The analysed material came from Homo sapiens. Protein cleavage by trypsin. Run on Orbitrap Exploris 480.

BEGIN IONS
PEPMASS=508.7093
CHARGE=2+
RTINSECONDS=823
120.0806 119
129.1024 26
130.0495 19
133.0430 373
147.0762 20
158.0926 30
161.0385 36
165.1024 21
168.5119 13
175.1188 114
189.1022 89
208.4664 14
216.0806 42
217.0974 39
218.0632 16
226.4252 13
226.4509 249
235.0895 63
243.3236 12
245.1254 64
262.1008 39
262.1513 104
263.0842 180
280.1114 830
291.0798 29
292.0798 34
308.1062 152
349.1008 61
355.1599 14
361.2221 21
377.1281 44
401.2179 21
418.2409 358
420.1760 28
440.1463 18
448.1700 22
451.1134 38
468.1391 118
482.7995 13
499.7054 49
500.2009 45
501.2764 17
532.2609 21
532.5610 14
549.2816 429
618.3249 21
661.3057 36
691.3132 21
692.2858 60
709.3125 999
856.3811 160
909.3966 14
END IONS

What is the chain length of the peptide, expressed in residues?
Length: 8 residues.

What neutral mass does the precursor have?
1015.404 Da, obtained as 2 × (m/z − 1.00728).

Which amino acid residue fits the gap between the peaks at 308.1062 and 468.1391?
The match is cysteine (C) with carbamidomethylation: gap 160.0329, residue mass 160.0306.

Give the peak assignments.
709.3125: y6, 280.1114: a2, 549.2816: y5, 133.0430: a1, 418.2409: y4, 856.3811: y7, 308.1062: b2, 120.0806: imm. F, 468.1391: b3, 175.1188: y1, 262.1513: y2, 245.1254: y2-NH3, 349.1008: internal C(cam)MG, 692.2858: y6-NH3, 499.7054: precursor-H2O^2, 500.2009: precursor-NH3^2, 292.0798: internal C(cam)M, 158.0926: y1-NH3, 448.1700: internal C(cam)MGV, 401.2179: y4-NH3, 532.2609: y5-NH3, 361.2221: y3, 440.1463: a3, 355.1599: y6^2

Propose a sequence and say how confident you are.
  C(cam)FC(cam)MGVSR (0.99)

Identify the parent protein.
Basement membrane-specific heparan sulfate proteoglycan core protein (HSPG2, P98160), residues 924 to 931.